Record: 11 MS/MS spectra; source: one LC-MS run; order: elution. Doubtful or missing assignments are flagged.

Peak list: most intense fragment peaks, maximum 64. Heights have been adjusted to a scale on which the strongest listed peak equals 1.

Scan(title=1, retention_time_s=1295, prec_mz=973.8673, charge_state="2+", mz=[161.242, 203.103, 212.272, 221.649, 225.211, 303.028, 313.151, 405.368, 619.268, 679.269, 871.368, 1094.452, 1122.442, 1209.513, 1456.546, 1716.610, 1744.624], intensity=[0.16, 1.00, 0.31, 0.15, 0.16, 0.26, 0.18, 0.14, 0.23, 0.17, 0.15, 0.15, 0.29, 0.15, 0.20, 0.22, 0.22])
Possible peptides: {"TTC[+57.0215]C[+57.0215]RPSC[+57.0215]VSSC[+57.0215]C[+57.0215]QPS": "90%"}
Modified residues: carbamidomethylation on C3, carbamidomethylation on C4, carbamidomethylation on C8, carbamidomethylation on C12 and carbamidomethylation on C13
Formula: C71H119N25O29S5
Calculated monoisotopic mass: 1945.7209 Da
Intensity explained: 53%
Labelled peaks:
- 203.103: b2
- 679.269: b5
- 1122.442: b9
- 1456.546: b12
- 1744.624: b14
- 313.151: y3-H2O
- 1094.452: a9

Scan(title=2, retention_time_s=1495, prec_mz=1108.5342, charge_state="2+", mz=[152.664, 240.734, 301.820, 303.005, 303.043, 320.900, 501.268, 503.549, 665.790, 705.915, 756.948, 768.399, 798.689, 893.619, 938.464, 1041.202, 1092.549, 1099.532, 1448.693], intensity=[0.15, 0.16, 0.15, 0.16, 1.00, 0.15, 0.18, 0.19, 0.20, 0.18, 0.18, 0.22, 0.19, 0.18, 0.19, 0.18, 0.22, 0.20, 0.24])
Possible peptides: {"GETGPAGRP[+15.9949]GEVGPP[+15.9949]GPP[+15.9949]GPAGEK": "35%"}
Labelled peaks:
- 501.268: y5
- 768.399: y8
- 938.464: y10
- 1092.549: y12
- 1448.693: b16
- 1099.532: precursor-H2O^2+

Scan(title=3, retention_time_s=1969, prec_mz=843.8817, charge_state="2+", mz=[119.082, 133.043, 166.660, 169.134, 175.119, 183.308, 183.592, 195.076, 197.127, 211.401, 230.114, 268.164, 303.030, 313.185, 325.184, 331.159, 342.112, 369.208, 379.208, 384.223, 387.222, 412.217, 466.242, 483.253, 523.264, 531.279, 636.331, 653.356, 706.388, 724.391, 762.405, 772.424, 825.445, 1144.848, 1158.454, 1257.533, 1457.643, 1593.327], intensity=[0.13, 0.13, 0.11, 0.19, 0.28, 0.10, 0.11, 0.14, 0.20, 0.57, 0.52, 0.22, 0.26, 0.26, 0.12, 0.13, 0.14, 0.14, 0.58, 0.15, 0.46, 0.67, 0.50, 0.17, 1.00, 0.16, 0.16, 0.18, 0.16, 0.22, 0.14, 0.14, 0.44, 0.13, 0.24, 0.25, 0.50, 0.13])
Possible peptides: {"TQTVVSRPC[+57.0215]QTSC[+57.0215]Y": "90%"}
Modified residues: carbamidomethylation on C9 and carbamidomethylation on C13
Formula: C68H111N21O25S2
Calculated monoisotopic mass: 1685.7501 Da
Intensity explained: 31%
Labelled peaks:
- 342.112: y2
- 1158.454: y9
- 1257.533: y10
- 1457.643: y12
- 230.114: b2
- 331.159: b3
- 772.424: b7
- 412.217: b4-H2O
- 387.222: internal-TVVS
- 133.043: C(cam) immonium

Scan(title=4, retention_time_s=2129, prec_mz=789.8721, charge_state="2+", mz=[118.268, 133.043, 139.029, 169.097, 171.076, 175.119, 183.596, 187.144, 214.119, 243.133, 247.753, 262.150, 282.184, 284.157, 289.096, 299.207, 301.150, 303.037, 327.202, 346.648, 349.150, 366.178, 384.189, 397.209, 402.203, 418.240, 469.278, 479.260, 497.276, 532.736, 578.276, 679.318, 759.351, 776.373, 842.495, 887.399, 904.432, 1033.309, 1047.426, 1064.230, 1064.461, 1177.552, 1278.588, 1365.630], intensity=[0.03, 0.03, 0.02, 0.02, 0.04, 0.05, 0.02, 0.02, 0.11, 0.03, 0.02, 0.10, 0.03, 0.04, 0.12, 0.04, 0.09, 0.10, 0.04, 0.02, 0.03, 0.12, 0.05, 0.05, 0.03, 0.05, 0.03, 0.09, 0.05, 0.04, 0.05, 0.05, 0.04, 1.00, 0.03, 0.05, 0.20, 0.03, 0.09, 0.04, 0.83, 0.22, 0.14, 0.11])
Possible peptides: {"GGVSTIC[+57.0215]QPTC[+57.0215]GVSR": "99%"}
Modified residues: carbamidomethylation on C7 and carbamidomethylation on C11
Formula: C62H107N21O23S2
Calculated monoisotopic mass: 1577.7290 Da
Intensity explained: 79%
Labelled peaks:
- 175.119: y1
- 262.150: y2
- 418.240: y4
- 578.276: y5
- 679.318: y6
- 776.373: y7
- 904.432: y8
- 1064.461: y9
- 532.736: y9^2+
- 1177.552: y10
- 1278.588: y11
- 1365.630: y12
- 214.119: b3
- 301.150: b4
- 402.203: b5
- 759.351: y7-NH3
- 887.399: y8-NH3
- 1047.426: y9-NH3
- 384.189: b5-H2O
- 497.276: b6-H2O
- 289.096: internal-C[+57.0215]Q
- 133.043: C(cam) immonium

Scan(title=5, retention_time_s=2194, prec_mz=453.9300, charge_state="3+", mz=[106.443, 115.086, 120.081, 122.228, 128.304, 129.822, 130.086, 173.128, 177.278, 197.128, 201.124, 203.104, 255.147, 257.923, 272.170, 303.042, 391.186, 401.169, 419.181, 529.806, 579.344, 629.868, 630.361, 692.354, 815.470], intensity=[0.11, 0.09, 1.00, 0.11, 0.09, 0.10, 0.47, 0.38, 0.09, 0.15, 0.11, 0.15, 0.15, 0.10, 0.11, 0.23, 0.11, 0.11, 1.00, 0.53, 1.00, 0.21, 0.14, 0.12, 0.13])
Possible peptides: {"TTVSRPVTFVPR": "90%"}
Modified residues: none
Formula: C61H102N18O17
Calculated monoisotopic mass: 1358.7670 Da
Intensity explained: 58%
Labelled peaks:
- 272.170: y2
- 815.470: y7
- 529.806: y9^2+
- 579.344: y10^2+
- 629.868: y11^2+
- 203.104: b2
- 255.147: y2-NH3
- 173.128: internal-TV-CO
- 197.128: internal-PV
- 201.124: internal-TV
- 120.081: F immonium

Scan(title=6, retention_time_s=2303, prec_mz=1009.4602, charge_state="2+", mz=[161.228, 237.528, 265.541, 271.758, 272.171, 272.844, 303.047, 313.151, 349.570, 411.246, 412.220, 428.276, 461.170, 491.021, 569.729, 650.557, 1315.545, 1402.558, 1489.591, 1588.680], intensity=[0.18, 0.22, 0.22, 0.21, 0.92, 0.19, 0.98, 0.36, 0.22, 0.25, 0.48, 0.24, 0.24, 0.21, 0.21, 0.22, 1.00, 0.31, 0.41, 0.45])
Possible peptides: {"TQTVVSSPC[+47.9847]QTSC[+57.0215]YRPR": "35%"}
Labelled peaks:
- 272.171: y2
- 428.276: y3
- 1315.545: y10
- 1402.558: y11
- 1489.591: y12
- 1588.680: y13
- 411.246: y3-NH3
- 313.151: b3-H2O
- 412.220: b4-H2O

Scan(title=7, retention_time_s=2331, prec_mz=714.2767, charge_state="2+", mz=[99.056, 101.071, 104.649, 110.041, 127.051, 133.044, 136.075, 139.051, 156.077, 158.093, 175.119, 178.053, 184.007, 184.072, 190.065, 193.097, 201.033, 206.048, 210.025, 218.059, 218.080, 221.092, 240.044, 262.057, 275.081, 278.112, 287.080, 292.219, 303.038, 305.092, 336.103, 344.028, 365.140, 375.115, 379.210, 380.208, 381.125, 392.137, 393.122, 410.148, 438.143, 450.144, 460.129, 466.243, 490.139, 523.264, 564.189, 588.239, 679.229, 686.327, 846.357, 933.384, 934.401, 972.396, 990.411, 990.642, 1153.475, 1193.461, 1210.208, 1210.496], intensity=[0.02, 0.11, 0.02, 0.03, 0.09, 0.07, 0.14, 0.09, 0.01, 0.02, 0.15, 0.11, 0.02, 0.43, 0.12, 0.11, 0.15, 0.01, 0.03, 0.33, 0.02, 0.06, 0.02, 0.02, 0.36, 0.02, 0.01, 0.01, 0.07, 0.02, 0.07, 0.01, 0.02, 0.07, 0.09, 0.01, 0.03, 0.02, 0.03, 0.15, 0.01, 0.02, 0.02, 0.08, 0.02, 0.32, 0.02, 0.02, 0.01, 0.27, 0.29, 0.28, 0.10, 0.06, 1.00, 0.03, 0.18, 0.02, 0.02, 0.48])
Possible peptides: {"GC[+57.0215]GYGSC[+57.0215]YGSGFR": "99%"}
Modified residues: carbamidomethylation on C2 and carbamidomethylation on C7
Formula: C59H82N18O20S2
Calculated monoisotopic mass: 1426.5394 Da
Intensity explained: 73%
Labelled peaks:
- 175.119: y1
- 379.210: y3
- 466.243: y4
- 523.264: y5
- 686.327: y6
- 846.357: y7
- 933.384: y8
- 990.411: y9
- 1153.475: y10
- 1210.496: y11
- 218.059: b2
- 275.081: b3
- 438.143: b4
- 158.093: y1-NH3
- 972.396: y9-H2O
- 1193.461: y11-NH3
- 564.189: b6-H2O
- 190.065: a2
- 410.148: a4
- 193.097: internal-GY-CO
- 221.092: internal-GY
- 278.112: internal-GYG
- 287.080: internal-GSC[+57.0215]-H2O
- 305.092: internal-GSC[+57.0215]
- 381.125: internal-C[+57.0215]GY
- 133.044: C(cam) immonium
- 136.075: Y immonium

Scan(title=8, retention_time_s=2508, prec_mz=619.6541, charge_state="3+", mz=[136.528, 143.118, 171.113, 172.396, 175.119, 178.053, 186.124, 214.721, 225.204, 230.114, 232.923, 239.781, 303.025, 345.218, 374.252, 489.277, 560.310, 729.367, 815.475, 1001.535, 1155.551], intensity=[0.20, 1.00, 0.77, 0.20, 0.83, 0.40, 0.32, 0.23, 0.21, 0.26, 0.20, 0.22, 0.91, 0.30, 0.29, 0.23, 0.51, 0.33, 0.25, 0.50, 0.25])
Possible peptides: {"AVTQAEQQGEAALADAKR": "90%"}
Modified residues: none
Formula: C76H129N25O29
Calculated monoisotopic mass: 1855.9388 Da
Intensity explained: 59%
Labelled peaks:
- 175.119: y1
- 374.252: y3
- 489.277: y4
- 560.310: y5
- 815.475: y8
- 1001.535: y10
- 729.367: y14^2+
- 171.113: b2
- 143.118: a2
- 230.114: internal-TQ

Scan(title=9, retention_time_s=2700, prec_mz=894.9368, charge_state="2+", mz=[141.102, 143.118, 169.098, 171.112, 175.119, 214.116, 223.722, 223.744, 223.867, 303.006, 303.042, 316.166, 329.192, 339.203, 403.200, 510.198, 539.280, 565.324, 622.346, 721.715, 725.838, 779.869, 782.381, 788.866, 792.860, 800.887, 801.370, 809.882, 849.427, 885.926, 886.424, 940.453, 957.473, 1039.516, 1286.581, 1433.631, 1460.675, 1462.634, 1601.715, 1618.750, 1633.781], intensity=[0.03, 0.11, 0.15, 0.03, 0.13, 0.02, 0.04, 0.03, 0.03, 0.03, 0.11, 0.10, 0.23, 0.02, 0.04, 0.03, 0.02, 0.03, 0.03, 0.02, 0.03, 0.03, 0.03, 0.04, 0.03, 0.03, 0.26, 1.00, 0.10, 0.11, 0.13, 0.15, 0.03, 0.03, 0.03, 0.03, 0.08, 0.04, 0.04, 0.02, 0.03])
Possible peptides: {"AVPAFSC[+57.0215]VSAC[+57.0215]GPRPGR": "85%"}
Modified residues: carbamidomethylation on C7 and carbamidomethylation on C11
Formula: C75H121N25O22S2
Calculated monoisotopic mass: 1787.8559 Da
Intensity explained: 83%
Labelled peaks:
- 175.119: y1
- 329.192: y3
- 957.473: y9
- 725.838: y13^2+
- 1618.750: y15
- 809.882: y15^2+
- 171.112: b2
- 339.203: b4
- 1460.675: b14
- 565.324: y5-NH3
- 622.346: y6-NH3
- 782.381: y7-NH3
- 940.453: y9-NH3
- 1039.516: y10-NH3
- 1433.631: y13-NH3
- 1601.715: y15-NH3
- 800.887: y15-H2O^2+
- 801.370: y15-NH3^2+
- 1286.581: b13-H2O
- 143.118: a2
- 885.926: precursor-H2O^2+
- 886.424: precursor-NH3^2+
- 141.102: internal-PA-CO
- 169.098: internal-PA
- 316.166: internal-PAF
- 403.200: internal-PAFS

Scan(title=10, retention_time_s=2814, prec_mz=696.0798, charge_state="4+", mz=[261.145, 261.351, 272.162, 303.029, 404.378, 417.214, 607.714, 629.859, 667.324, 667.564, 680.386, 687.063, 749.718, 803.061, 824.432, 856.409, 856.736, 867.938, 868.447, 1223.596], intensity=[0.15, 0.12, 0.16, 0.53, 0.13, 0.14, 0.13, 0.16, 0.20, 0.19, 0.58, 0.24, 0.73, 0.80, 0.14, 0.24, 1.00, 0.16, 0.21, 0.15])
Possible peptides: {"DPC[+57.0215]C[+57.0215]C[+57.0215]RPVSC[+57.0215]QTTVSRPVTFVPR picked at isotope +2": "90%"}
Modified residues: carbamidomethylation on C3, carbamidomethylation on C4, carbamidomethylation on C5 and carbamidomethylation on C10
Formula: C114H187N37O36S4
Calculated monoisotopic mass: 2778.2822 Da
Intensity explained: 65%
Labelled peaks:
- 629.859: y11^2+
- 680.386: y12^2+
- 824.432: y14^2+
- 867.938: y15^2+
- 749.718: y19^3+
- 803.061: y20^3+
- 856.409: y21^3+
- 856.736: y21^3+ isotope
- 868.447: y15^2+ isotope

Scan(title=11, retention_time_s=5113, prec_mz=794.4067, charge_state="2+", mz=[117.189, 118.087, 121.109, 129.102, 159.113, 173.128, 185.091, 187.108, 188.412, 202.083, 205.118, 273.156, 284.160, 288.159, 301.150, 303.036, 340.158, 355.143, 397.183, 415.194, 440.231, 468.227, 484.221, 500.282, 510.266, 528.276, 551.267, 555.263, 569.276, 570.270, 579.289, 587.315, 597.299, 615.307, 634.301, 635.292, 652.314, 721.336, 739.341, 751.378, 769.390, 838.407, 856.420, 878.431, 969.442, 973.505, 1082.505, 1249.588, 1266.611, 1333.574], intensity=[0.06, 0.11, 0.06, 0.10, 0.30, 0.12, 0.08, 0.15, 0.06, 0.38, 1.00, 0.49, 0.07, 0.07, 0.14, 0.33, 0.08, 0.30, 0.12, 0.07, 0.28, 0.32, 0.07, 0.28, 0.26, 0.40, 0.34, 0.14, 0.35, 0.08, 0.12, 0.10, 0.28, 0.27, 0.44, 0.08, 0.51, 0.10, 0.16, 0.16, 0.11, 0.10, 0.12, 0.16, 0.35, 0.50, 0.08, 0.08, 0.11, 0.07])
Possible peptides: {"SGGVGGLSPPC[+57.0215]ITTVSV": "99%"}
Modified residues: carbamidomethylation on C11
Formula: C67H114N18O24S
Calculated monoisotopic mass: 1586.7974 Da
Intensity explained: 58%
Labelled peaks:
- 118.087: y1
- 205.118: y2
- 973.505: y9
- 202.083: b3
- 301.150: b4
- 415.194: b6
- 528.276: b7
- 615.307: b8
- 969.442: b11
- 187.108: y2-H2O
- 340.158: b5-H2O
- 397.183: b6-H2O
- 510.266: b7-H2O
- 597.299: b8-H2O
- 1266.611: b14-H2O
- 273.156: a4
- 500.282: a7
- 587.315: a8
- 185.091: internal-SP
- 355.143: internal-PPC[+57.0215]
- 468.227: internal-PPC[+57.0215]I
- 569.276: internal-PPC[+57.0215]IT

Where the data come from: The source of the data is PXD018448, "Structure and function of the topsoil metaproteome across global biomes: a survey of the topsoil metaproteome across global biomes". Sample conditions: organism: soil microbial community; material: topsoil (0-10 cm, composite); extract: SDS boiling extraction, in-gel tryptic digest. Protease for the digest: trypsin. Run on Q Exactive, fragmented with HCD.